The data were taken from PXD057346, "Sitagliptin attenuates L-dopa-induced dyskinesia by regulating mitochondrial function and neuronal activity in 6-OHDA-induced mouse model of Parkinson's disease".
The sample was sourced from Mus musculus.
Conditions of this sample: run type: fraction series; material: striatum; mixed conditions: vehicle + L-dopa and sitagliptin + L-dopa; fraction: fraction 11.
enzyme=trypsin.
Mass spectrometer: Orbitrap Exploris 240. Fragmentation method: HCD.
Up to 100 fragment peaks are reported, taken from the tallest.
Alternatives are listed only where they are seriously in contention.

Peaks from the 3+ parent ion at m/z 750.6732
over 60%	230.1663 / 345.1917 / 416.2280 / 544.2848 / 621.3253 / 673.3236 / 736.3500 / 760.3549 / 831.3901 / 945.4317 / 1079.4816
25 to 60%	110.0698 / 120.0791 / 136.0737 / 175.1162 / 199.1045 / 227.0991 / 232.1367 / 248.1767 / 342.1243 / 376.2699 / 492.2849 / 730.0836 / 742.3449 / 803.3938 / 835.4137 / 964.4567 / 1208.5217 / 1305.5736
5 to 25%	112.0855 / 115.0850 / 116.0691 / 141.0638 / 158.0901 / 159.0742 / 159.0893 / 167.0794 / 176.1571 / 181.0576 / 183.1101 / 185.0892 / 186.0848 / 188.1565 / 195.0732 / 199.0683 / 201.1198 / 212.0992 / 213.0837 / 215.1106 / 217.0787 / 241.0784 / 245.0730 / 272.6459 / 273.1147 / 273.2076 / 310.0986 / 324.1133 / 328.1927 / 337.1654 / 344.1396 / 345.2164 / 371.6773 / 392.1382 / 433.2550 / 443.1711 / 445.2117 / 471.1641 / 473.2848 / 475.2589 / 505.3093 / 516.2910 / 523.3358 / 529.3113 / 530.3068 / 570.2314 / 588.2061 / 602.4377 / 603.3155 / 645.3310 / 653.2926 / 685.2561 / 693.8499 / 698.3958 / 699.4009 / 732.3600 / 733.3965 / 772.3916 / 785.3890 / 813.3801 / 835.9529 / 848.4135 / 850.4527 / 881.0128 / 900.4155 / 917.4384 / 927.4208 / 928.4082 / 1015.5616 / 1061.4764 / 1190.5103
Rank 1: (tmt)-N(deam)AQESANPEDEVDEFLGR, 0.99
Monoisotopic mass: 2249.0287 Da
Error: -13.7 ppm
Intensity explained: 77%
Bond coverage: 17 of 17
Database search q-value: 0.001
Protein match: Adenylate cyclase type 5 (Adcy5, P84309)
Position in protein: 706-723
Observed mass: 2248.998 Da
What each peak is: 345.1917 [b1], 673.3236 [b4], 621.3253 [y5], 1079.4816 [y9], 945.4317 [b7], 544.2848 [b3], 760.3549 [b5], 416.2280 [b2], 230.1663 [whole tag], 736.3500 [y6], 831.3901 [b6], 1305.5736 [y11], 120.0791 [Imm-F], 742.3449 [b5-H2O], 835.4137 [y7], 342.1243 [int(PED)], 964.4567 [y8], 492.2849 [y4], 1208.5217 [y10], 199.1045 [int(PE-CO)], 227.0991 [int(PE)], 175.1162 [y1], 803.3938 [a6], 232.1367 [y2], 1190.5103 [y10-H2O], 645.3310 [a4], 917.4384 [a7], 245.0730 [int(ED)], 471.1641 [int(PEDE)], 516.2910 [a3], 732.3600 [a5], 813.3801 [b6-H2O], 199.0683 [int(ES-H2O)], 345.2164 [y3], 215.1106 [y2-NH3], 928.4082 [b7-NH3], 158.0901 [y1-NH3], 603.3155 [y5-H2O], 392.1382 [int(DEF)], 344.1396 [int(DEV)], 112.0855 [Imm-R-NH3], 186.0848 [int(AN)], 324.1133 [int(PED-H2O)], 159.0742 [int(SA)], 328.1927 [y3-NH3], 217.0787 [int(ES)], 685.2561 [int(PEDEVD)], 212.0992 [int(NP)], 927.4208 [b7-H2O], 475.2589 [y4-NH3], 141.0638 [int(SA-H2O)], 570.2314 [int(PEDEV)], 273.1147 [int(SAN)], 653.2926 [y11(2+)], 1061.4764 [y9-H2O]